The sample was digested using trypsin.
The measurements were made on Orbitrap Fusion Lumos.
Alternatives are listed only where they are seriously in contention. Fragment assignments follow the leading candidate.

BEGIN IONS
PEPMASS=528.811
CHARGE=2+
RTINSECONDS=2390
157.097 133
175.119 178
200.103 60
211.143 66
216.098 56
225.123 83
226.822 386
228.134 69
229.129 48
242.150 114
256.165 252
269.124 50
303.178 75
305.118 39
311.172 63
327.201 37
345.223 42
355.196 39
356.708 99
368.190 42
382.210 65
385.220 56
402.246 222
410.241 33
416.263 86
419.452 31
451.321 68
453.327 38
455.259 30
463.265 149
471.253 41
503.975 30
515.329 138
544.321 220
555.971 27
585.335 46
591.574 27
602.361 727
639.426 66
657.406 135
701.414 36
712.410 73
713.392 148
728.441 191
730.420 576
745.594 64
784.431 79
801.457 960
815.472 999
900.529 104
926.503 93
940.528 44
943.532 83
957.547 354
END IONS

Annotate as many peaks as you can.
| m/z | ion |
|---|---|
| 175.119 | y1 |
| 303.178 | y2 |
| 402.246 | y3 |
| 515.329 | y4 |
| 602.361 | y5 |
| 730.420 | y6 |
| 801.457 | y7 |
| 900.529 | y8 |
| 957.547 | y9 |
| 157.097 | b2 |
| 256.165 | b3 |
| 327.201 | b4 |
| 455.259 | b5 |
| 385.220 | y3-NH3 |
| 585.335 | y5-NH3 |
| 712.410 | y6-H2O |
| 713.392 | y6-NH3 |
| 356.708 | y6-H2O^2 |
| 784.431 | y7-NH3 |
| 940.528 | y9-NH3 |
| 200.103 | int. AQ |
| 216.098 | int. QS |
| 228.134 | int. VQ |

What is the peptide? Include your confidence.
VGVAQSIVQR
Reliability: confident, 99%
Alternative assignments: n/a

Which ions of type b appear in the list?
b2, b3, b4 and b5.